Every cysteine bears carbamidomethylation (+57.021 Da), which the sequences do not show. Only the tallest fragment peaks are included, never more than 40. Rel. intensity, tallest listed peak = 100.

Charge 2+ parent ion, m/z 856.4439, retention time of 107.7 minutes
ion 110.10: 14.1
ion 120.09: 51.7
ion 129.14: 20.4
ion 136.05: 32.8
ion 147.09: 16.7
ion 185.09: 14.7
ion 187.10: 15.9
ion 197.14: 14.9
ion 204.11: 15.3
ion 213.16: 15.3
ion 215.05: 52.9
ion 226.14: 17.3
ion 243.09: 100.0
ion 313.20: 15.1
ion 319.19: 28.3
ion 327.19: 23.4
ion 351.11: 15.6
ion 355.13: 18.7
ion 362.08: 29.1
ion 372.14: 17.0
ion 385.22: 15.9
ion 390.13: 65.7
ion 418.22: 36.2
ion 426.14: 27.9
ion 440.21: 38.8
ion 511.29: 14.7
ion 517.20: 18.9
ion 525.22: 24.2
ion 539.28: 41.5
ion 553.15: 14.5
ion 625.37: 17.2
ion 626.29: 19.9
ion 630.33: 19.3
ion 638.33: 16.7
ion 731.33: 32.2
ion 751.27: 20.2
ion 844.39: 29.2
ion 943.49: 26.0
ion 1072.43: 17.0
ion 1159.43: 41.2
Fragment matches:
147.09,y1 +K
204.11,y2 +G
319.19,y3 +D
418.22,y4 +V
517.20,y5 +V
630.33,y6 +L
731.33,y7 +T
844.39,y8 +L
943.49,y9 +V
1072.43,y10 +E
1159.43,y11 +S
243.09,b2 +[Acetyl]-AE
390.13,b3 +F
553.15,b4 +Y
187.10,y2-NH3
372.14,b3-H2O
751.27,b6-H2O
215.05,a2
362.08,a3
525.22,a4
120.09,imm. F
136.05,imm. Y
Putative peptide: [Acetyl]-AEFYSEVLTLVVDGK - 55% / [Acetyl]-AEFYSEVLTIVVDGK - 25%
The I/L forms fit the peaks equally well.
Observed mass: 1710.873 Da

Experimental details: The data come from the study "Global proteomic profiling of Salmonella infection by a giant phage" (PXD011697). The sample analysed here came from Salmonella phage SPN3US. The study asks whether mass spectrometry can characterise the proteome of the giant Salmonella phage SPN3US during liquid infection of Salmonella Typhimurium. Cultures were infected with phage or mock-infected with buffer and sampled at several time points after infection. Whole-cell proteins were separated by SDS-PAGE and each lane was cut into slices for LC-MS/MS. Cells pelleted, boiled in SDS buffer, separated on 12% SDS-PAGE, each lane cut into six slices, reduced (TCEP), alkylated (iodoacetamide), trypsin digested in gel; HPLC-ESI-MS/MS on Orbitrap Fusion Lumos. Sample conditions: material: cells; medium: M9CA medium with glucose. Enzymatic digestion was performed using trypsin. The instrument was Orbitrap Fusion Lumos. Fragment masses are of low resolution, good to about 0.5 m/z.